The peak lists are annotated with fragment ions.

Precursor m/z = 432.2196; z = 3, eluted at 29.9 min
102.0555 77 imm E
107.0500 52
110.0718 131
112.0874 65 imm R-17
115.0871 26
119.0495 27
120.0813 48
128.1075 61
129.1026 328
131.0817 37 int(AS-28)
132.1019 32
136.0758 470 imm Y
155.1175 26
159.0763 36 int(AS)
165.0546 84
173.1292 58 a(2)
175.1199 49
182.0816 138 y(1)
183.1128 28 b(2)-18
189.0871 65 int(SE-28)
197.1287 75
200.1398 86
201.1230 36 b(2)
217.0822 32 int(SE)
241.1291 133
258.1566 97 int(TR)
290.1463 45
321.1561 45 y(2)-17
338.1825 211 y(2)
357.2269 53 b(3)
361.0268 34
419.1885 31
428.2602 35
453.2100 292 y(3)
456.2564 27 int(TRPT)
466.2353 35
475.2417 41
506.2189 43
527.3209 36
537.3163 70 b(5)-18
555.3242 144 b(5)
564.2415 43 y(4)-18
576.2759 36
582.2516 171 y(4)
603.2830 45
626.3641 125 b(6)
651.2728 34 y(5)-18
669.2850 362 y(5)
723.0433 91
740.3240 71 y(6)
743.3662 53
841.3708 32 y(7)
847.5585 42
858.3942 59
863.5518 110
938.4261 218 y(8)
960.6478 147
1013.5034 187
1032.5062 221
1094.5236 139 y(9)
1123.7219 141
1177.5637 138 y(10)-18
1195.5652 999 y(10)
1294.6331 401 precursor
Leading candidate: VTRPTASEDRY - 99%
Chemical formula: C54H87N17O20; Mass error: +4.4 ppm; Bond coverage: 10 of 10; Taxon: Homo sapiens; Observed mass: 1293.637 Da

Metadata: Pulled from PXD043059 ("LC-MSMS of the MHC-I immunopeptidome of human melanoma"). Sampled organism(s): Homo sapiens. Conditions of this sample: extract: MHC class I immunoprecipitated peptides. Data were acquired on peptides that had not been treated with a protease. Instrument for these spectra: orbitrap.